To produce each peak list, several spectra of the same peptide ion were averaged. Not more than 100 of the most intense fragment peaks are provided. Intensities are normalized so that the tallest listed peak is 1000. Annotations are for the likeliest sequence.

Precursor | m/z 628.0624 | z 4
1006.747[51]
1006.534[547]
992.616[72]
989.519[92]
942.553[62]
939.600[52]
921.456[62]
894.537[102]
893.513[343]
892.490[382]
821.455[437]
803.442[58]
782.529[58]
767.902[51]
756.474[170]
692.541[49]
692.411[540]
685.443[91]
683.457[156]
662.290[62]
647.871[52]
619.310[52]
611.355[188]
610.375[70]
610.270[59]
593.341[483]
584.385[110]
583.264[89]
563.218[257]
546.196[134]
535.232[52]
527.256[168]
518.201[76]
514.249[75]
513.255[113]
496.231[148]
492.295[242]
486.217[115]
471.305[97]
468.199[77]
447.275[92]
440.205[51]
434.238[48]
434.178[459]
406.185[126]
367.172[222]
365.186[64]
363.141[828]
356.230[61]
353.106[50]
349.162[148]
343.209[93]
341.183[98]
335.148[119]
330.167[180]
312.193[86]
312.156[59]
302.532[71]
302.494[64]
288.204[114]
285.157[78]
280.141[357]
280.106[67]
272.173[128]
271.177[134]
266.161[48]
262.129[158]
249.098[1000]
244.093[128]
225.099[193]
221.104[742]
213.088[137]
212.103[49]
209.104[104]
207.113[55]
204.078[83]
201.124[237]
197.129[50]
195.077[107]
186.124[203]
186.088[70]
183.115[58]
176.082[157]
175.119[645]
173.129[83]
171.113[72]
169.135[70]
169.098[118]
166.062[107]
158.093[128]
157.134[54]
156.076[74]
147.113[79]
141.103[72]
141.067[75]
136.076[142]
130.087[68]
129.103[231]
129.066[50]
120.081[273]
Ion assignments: y1 = 175.12 | y2 = 288.20 | y6 = 685.44 | y6 2+ = 343.21 | y7 = 756.47 | y8 = 893.51 | y8 2+ = 447.28 | y9 = 992.62 | y12 2+ = 647.87 | b2 = 171.11 | b3 = 285.16 | y1-NH3 = 158.09 | y2-NH3 = 271.18 | y14-H2O 2+ = 767.90
Best hit: IGNVGTNDADEESSQVHAQGLVIR
Confidence: high, 90%
Modifications: none | Theoretical neutral mass: 2508.2205 Da | Intensity explained: 14% | Cleavages seen: 9 of 23 | Source protein: Carbamoyl phosphate synthase small chain (carA, P0A6F1)

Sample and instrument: Sample organism: Escherichia coli. The spectra were recorded with HCD fragmentation.